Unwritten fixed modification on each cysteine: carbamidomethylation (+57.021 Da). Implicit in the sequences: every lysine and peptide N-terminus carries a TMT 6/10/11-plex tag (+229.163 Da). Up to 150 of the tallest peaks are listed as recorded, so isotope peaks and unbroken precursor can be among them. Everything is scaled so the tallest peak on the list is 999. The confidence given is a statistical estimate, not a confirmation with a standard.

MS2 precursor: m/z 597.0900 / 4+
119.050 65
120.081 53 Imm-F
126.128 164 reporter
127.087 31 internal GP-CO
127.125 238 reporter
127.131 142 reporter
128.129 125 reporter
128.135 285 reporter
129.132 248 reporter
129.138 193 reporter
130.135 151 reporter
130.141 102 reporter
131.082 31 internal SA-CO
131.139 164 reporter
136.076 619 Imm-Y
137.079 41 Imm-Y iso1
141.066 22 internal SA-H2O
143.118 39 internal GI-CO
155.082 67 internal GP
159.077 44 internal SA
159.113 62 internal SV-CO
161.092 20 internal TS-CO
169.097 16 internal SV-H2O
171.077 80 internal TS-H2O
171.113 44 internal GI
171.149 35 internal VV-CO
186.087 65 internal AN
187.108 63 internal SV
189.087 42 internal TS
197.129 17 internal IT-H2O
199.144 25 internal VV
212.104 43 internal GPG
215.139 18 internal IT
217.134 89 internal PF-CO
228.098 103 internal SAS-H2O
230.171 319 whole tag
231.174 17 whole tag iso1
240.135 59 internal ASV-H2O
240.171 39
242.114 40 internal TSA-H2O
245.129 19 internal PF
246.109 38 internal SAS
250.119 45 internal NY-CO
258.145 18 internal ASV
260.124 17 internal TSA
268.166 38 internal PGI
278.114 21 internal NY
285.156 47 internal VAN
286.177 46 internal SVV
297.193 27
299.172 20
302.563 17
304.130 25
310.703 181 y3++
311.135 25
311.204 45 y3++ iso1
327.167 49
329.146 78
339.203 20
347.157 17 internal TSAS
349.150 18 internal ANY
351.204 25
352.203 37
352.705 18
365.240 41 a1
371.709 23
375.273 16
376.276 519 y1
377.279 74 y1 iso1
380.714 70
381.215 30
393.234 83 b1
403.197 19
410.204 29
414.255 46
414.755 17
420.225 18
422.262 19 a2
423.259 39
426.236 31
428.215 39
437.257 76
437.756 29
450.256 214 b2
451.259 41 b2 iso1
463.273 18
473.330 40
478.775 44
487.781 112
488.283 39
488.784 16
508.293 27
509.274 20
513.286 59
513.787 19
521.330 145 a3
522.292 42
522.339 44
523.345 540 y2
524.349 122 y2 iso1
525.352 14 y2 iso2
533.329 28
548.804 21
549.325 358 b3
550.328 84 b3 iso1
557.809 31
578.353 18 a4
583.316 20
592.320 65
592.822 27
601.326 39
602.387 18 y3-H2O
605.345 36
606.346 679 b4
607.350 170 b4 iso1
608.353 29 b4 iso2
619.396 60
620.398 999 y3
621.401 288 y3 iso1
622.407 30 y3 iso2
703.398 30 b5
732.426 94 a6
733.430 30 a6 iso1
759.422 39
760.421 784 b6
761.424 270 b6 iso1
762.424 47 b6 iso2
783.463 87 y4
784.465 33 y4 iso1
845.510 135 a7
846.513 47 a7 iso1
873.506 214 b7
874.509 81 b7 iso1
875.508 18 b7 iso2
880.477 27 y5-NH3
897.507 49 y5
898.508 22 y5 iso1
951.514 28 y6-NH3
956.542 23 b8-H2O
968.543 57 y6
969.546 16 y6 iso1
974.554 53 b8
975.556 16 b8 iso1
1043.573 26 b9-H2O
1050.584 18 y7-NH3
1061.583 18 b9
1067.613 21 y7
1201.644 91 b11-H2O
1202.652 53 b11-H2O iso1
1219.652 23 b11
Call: YGVGPGITSASVVANYPFK
Certainty: almost certain, 99%
Modified residues: only the fixed ones
Molecular formula: C106[13C]8H175N23[15N]2O30
Theoretical neutral mass: 2384.3146 Da
Share of listed intensity explained: 86%
Cleavages seen: 17 of 18
Protein match: Titin (Ttn, A2ASS6)
Residues: 23028-23046
Organism: Mus musculus
Precursor neutral mass: 2384.331 Da

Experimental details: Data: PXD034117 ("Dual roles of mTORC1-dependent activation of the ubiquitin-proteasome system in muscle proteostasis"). Species sampled: Mus musculus. Sample details: material: skeletal muscle. Digestion of the proteins employed trypsin. The instrument used was Q Exactive HF.